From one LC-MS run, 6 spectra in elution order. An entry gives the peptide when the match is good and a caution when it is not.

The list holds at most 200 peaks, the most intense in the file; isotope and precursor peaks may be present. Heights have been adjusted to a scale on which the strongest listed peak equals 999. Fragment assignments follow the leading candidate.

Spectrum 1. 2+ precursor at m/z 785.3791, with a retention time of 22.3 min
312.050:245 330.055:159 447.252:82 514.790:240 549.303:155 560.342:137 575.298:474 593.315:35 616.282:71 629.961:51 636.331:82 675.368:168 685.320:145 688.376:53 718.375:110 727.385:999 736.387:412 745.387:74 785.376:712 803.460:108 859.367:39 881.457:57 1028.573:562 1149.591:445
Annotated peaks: 447.252 is y4; 560.342 is y5 +L; 675.368 is y6 +D; 803.460 is y7 +K; 1028.573 is y9 +PQ; 514.790 is y9^2; 685.320 is y12^2 +SSS[Phospho]; 549.303 is y10-H3PO4^2; 636.331 is y12-H3PO4^2; 736.387 is parent-H3PO4^2; 785.376 is parent^2
Peptide matches: {"SISSS[Phospho]PQKDLTQAK": 0.90}
Precursor mass error: -0.7 ppm; Intensity explained: 50%; From protein: Ubiquitin-associated protein 2-like (UBAP2L, Q14157); Measured neutral mass: 1568.744 Da; Peptide ends: one end was not made by the enzyme

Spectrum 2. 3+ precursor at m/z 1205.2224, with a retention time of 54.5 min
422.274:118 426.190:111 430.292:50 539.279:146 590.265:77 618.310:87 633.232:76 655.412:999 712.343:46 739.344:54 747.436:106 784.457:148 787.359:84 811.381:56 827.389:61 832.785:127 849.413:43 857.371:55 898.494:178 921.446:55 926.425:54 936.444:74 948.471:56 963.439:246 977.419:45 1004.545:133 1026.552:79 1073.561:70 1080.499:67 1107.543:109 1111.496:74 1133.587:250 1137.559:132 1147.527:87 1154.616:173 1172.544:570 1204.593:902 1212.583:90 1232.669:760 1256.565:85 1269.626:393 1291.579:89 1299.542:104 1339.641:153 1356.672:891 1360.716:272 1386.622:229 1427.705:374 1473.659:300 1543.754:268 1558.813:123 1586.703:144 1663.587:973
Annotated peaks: 430.292 is y4; 655.412 is y6 +PQ; 784.457 is y7 +E; 898.494 is y8 +N; 1026.552 is y9 +Q; 1154.616 is y10 +Q; 1269.626 is y11 +D; 1356.672 is y12 +S; 1427.705 is y13 +A; 422.274 is b4; 747.436 is b7 +PLD; 1004.545 is b9 +WA; 1133.587 is b10 +E; 1232.669 is b11 +V; 1360.716 is b12 +Q; 1339.641 is y12-NH3; 1256.565 is y23-H3PO4^2; 1080.499 is b20-H3PO4^2; 1172.544 is parent-H3PO4^3
Peptide matches: {"KPPVPLDWAEVQSQGEET[Phospho]N[Deamidated]ASDQQNEPQLGLK": 0.40, "KPPVPLDWAEVQS[Phospho]QGEETNASDQQNEPQLGLK isolated at M+1": 0.25, "KPPVPLDWAEVQSQ[Deamidated]GEET[Phospho]NASDQQNEPQLGLK": 0.15, "KPPVPLDWAEVQSQGEET[Phospho]NASDQQNEPQLGLK isolated at M+1": 0.10}
From protein: SUMO-activating enzyme subunit 2 (UBA2, Q9UBT2); Measured neutral mass: 3612.645 Da

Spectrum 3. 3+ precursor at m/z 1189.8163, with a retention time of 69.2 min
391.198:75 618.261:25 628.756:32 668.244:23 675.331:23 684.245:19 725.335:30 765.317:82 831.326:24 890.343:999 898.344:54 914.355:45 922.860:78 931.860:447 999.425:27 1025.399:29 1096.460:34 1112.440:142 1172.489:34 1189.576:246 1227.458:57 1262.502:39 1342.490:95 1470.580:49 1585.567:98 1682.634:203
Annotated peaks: 391.198 is y3 +SER; 765.317 is y6 +C[Carbamidomethyl]VD; 1025.399 is y8 +ME; 1112.440 is y9 +S; 1227.458 is y10 +D; 1342.490 is y11 +D; 1585.567 is y13 +DQ; 1682.634 is y14 +P; 890.343 is y15^2 +P; 684.245 is b5; 831.326 is b6 +F; 931.860 is y16-H3PO4^2; 914.355 is b7-H2O
Peptide matches: {"YFDEEFTAQM[Oxidation]ITIT[Phospho]PPDQDDSMEC[Carbamidomethyl]VDSER isolated at M+2": 0.85}
Intensity explained: 77%; From protein: RAC-alpha serine/threonine-protein kinase (AKT1, P31749); Measured neutral mass: 3566.427 Da (M+2 peak)

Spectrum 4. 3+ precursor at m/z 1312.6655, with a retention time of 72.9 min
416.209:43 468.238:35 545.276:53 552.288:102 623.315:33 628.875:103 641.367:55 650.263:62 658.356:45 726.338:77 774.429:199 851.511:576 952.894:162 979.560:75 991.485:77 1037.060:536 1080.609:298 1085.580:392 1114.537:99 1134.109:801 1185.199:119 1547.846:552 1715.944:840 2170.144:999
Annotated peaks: 641.367 is y5; 851.511 is y7 +PL; 979.560 is y8 +Q; 1080.609 is y9 +T; 1547.846 is y13; 774.429 is y13^2; 1715.944 is y15 +PA; 1037.060 is y18^2 +PPY; 2170.144 is y19 +P; 1085.580 is y19^2; 1134.109 is y20^2 +P; 416.209 is b4; 545.276 is b5-H2O; 658.356 is b6-H2O; 623.315 is int. PPPYPA
Peptide matches: {"SQLSFLPTEAQAQVS[Phospho]PPPPYPAPQELTQPLLQQPR isolated at M+2": 0.40, "SQLSFLPT[Phospho]EAQAQVSPPPPYPAPQELTQPLLQQPR isolated at M+2": 0.20, "SQLS[Phospho]FLPTEAQAQVSPPPPYPAPQELTQPLLQQPR isolated at M+2": 0.15, "S[Phospho]QLSFLPTEAQAQVSPPPPYPAPQELTQPLLQQPR isolated at M+2": 0.10}
From protein: CREB-regulated transcription coactivator 3 (CRTC3, Q6UUV7); Measured neutral mass: 3934.975 Da (M+2 peak)

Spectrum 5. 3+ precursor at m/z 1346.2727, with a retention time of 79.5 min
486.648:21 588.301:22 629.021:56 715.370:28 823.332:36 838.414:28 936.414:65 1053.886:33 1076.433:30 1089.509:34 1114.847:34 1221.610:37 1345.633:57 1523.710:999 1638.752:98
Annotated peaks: 823.332 is y7; 936.414 is y8 +L; 1523.710 is y13; 588.301 is int. PDYLV
Peptide matches: {"DDPNTNAVATEETRSES[Phospho]ELLFLPDYLVLSNC[Carbamidomethyl]ETGR isolated at M+1": 0.10, "DDPNTNAVATEETRS[Phospho]ESELLFLPDYLVLSNC[Carbamidomethyl]ETGR isolated at M+1": 0.10, "DDPNT[Phospho]NAVATEETRSESELLFLPDYLVLSNC[Carbamidomethyl]ETGR isolated at M+1": 0.10, "DDPNTNAVAT[Phospho]EETRSESELLFLPDYLVLSNC[Carbamidomethyl]ETGR isolated at M+1": 0.05}
Measured neutral mass: 4035.796 Da (M+1 peak)

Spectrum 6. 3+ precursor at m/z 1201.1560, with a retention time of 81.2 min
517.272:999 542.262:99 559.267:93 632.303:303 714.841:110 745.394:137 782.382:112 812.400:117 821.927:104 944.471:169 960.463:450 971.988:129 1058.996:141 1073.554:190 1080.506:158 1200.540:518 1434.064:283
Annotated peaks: 517.272 is y5; 632.303 is y6 +D; 745.394 is y7 +L; 960.463 is y9 +SQ; 1073.554 is y10 +L
Peptide matches: {"S[Phospho]PSSDLDTDAEGDDFELLDQS[Phospho]ELSQLDPASSR isolated at M+2": 0.25, "SPSS[Phospho]DLDTDAEGDDFELLDQS[Phospho]ELSQLDPASSR isolated at M+2": 0.10, "SPS[Phospho]SDLDTDAEGDDFELLDQS[Phospho]ELSQLDPASSR isolated at M+2": 0.05}
Measured neutral mass: 3600.446 Da (M+2 peak)

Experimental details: The sample was taken from Homo sapiens. This study builds and validates an enrichment method, Response Marker Enrichment Analysis, for inferring the effects of drugs on cancer cells from proteomics data. In this phosphoproteomics set, three acute myeloid leukaemia cell lines (P31/FUJ, MV4-11, HL-60) were treated with cytarabine for 2, 6 or 24 hours or left as controls, in triplicate, to build compound activity marker signatures. Experimental condition: strain: P31/FUJ; material: acute myeloid leukaemia cell line cells; health: acute myeloid leukaemia; treatment: cytarabine; dose: 2 µM; time: 24 h; extract: phosphopeptide enrichment (TiO2). The peptides result from digestion with trypsin. What were the spectra measured on? Q Exactive.